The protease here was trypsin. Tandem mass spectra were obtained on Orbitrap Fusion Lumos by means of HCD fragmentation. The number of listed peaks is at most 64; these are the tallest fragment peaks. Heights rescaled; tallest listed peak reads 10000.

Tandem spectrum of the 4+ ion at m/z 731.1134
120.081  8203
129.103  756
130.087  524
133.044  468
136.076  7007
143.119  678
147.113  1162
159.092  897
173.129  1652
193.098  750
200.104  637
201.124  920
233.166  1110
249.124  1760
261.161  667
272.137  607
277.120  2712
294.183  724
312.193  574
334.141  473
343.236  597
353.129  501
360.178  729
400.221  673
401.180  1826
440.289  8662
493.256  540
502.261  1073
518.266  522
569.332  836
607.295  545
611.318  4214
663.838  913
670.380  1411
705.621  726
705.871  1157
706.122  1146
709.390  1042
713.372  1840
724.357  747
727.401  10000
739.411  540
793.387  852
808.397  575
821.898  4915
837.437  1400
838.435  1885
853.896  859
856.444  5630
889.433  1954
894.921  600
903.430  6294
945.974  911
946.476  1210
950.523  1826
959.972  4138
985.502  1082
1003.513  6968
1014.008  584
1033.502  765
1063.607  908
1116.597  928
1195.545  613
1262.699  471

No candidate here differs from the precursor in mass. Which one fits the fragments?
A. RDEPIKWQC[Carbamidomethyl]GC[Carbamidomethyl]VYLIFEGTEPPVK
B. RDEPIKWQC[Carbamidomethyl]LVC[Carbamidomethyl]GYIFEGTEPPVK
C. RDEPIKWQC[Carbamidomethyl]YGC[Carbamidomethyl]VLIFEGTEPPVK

Result: B, RDEPIKWQC[Carbamidomethyl]LVC[Carbamidomethyl]GYIFEGTEPPVK. Matching b and y ions: 18 for A, 22 for B and 18 for C.

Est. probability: 0.99
Peak labels: 120.081 = F immonium, 129.103 = y1-H2O, 130.087 = y1-NH3, 133.044 = C(cam) immonium, 136.076 = Y immonium, 147.113 = y1, 159.092 = W immonium, 233.166 = int. IF-CO, 249.124 = int. FE-CO, 261.161 = int. IF, 272.137 = b2, 277.120 = int. FE, 294.183 = int. PPV, 334.141 = int. FEG, 343.236 = y3, 401.180 = b3, 440.289 = y4, 493.256 = y9-H2O^2, 502.261 = y9^2, 569.332 = y5, 607.295 = b9^2, 611.318 = b5, 663.838 = b10^2, 670.380 = y6, 709.390 = y7-H2O, 713.372 = b11^2, 727.401 = y7, 739.411 = b6, 793.387 = b12^2, 821.898 = b13^2, 838.435 = y8-H2O, 856.444 = y8, 894.921 = b14-NH3^2, 903.430 = b14^2, 959.972 = b15^2, 985.502 = y9-H2O, 1003.513 = y9, 1033.502 = b16^2, 1116.597 = y10